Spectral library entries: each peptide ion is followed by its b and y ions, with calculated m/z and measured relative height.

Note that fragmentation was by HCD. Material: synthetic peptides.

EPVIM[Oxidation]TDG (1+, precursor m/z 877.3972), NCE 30
• 227.103 ... 12 b2+
• 292.114 ... 16 y3+
• 326.171 ... 65 b3+
• 439.149 ... 100 y4+
• 439.255 ... 39 b4+
• 552.233 ... 43 y5+
• 586.291 ... 29 b5+
• 651.302 ... 14 y6+
• 802.365 ... 10 b7+

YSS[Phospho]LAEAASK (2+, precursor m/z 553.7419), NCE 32
• 147.113 ... 12 y1+
• 234.145 ... 23 y2+
• 251.103 ... 22 b2+
• 305.182 ... 17 y3+
• 376.219 ... 34 y4+
• 418.101 ... 4 b3+
• 505.262 ... 34 y5+
• 576.299 ... 100 y6+
• 689.383 ... 29 y7+
• 856.381 ... 22 y8+
• 943.413 ... 12 y9+

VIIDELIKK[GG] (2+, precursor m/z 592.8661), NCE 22
• 213.160 ... 62 b2+
• 261.156 ... 14 y1+
• 326.244 ... 13 b3+
• 389.251 ... 23 y2+
• 441.271 ... 7 b4+
• 486.790 ... 37 y7++
• 502.335 ... 19 y3+
• 543.332 ... 8 y8++
• 570.313 ... 12 b5+
• 615.419 ... 15 y4+
• 683.397 ... 17 b6+
• 744.461 ... 15 y5+
• 796.482 ... 12 b7+
• 859.488 ... 50 y6+
• 924.576 ... 2 b8+
• 972.572 ... 100 y7+
• 1085.656 ... 3 y8+